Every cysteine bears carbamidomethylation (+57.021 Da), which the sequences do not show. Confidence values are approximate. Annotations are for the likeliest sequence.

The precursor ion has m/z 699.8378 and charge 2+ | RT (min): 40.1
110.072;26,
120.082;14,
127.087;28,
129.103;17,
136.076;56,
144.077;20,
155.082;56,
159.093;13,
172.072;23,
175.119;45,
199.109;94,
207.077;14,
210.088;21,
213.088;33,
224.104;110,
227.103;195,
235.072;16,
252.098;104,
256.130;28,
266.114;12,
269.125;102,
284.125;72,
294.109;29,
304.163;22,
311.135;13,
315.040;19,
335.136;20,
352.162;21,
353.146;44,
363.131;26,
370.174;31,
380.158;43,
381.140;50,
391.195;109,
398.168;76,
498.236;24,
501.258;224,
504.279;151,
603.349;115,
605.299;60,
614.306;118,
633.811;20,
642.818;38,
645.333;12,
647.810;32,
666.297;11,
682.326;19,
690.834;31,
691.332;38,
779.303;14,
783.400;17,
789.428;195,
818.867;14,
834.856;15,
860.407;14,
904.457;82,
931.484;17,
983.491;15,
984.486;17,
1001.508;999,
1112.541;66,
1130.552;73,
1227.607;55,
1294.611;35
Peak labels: y1 = 175.119; y2 = 304.163; y3 = 391.195; y4 = 504.279; y5 = 603.349; y6 = 789.428; y7 = 904.457; y8 = 1001.508; y8++ = 501.258; y9 = 1130.552; y10 = 1227.607; y10++ = 614.306; y11++ = 642.818; b2 = 172.072; b3 = 269.125; b4 = 398.168; y8-H2O = 983.491; y8-NH3 = 984.486; y9-H2O = 1112.541; y10-H2O++ = 605.299; y11-H2O++ = 633.811; b3-NH3 = 252.098; b4-H2O = 380.158; b4-NH3 = 381.140; b7-NH3 = 779.303; a2 = 144.077; a4 = 370.174; p-H2O++ = 690.834; int. GP-CO = 127.087; int. GP = 155.082; int. PE-CO = 199.109; int. PD = 213.088; int. PE = 227.103; int. GPE-H2O = 266.114; int. GPE = 284.125; int. PDWV = 498.236; imm. W = 159.093; p-H2O++ iso1 = 691.332
Sequences that fit:
- NGPEPDWVLSER (near certain, 99%)
Modified residues: none
Molecular formula: C61H91N17O21
Calculated mass: 1397.6575 Da
Mass error: +2.5 ppm
Share of listed intensity explained: 84%
Bond coverage: 11 of 11
From protein: Reticulocalbin-1 (RCN1, Q15293)
Measured neutral mass: 1397.661 Da

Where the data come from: Origin (species): Homo sapiens. These are HCD spectra.